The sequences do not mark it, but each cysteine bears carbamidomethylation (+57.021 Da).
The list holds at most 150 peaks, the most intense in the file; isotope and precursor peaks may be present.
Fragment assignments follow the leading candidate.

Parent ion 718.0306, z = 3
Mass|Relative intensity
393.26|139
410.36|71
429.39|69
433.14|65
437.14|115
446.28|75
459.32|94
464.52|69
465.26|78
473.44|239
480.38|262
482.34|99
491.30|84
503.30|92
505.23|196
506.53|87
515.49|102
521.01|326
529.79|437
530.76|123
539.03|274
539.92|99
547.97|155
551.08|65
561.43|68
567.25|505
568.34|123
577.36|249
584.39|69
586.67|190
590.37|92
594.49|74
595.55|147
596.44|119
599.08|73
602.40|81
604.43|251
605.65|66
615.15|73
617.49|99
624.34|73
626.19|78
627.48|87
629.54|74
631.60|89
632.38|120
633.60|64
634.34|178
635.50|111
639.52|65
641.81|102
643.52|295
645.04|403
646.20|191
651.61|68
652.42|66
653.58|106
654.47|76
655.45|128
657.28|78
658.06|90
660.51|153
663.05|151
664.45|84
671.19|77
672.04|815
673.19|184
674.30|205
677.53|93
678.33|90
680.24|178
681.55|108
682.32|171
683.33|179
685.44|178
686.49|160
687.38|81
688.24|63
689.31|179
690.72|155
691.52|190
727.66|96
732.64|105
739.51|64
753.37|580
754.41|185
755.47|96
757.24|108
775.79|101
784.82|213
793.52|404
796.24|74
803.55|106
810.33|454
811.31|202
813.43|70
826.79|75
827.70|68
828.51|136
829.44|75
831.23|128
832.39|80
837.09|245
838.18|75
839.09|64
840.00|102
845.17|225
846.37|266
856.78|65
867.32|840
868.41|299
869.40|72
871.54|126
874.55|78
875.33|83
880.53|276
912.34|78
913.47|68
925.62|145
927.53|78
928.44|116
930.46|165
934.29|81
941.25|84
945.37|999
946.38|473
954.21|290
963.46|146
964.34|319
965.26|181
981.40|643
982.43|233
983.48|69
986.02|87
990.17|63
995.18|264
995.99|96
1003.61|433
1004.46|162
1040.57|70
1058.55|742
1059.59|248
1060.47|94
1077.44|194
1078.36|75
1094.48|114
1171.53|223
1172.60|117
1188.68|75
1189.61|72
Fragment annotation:
393.26 y3 +M[Oxidation]VK
567.25 y5 +SS
753.37 y7 +GE
810.33 y8 +G
867.32 y9 +G
981.40 y10 +N
491.30 y10^2
1094.48 y11 +L
547.97 y11^2
604.43 y12^2 +L
846.37 b8
945.37 b9 +V
1058.55 b10 +L
529.79 b10^2
643.52 b12^2 +LN
672.04 b13^2 +G
793.52 b16^2 +GGE
837.09 b17^2 +S
880.53 b18^2 +S
1003.61 b20^2 +M[Oxidation]V
927.53 b9-H2O
928.44 b9-NH3
1040.57 b10-H2O
521.01 b10-H2O^2
568.34 y5 M+1
754.41 y7 M+1
811.31 y8 M+1
868.41 y9 M+1
946.38 b9 M+1
982.43 y10 M+1
1059.59 b10 M+1
Peptide: ATITKDDTVLLNGGGESSM[Oxidation]VK
Confidence in the match: confident, 99%
Competing matches: none
Explained intensity: 44%
Precursor neutral mass: 2151.070 Da
Order not fixed by the main ion series: A1-T8, G15-E16, M19-V20

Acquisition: The sample was obtained from Trypanosoma cruzi Dm28c. Protease: trypsin. Data were collected on LTQ Orbitrap XL ETD. Low-resolution MS/MS; allow 0.5 m/z on fragment masses.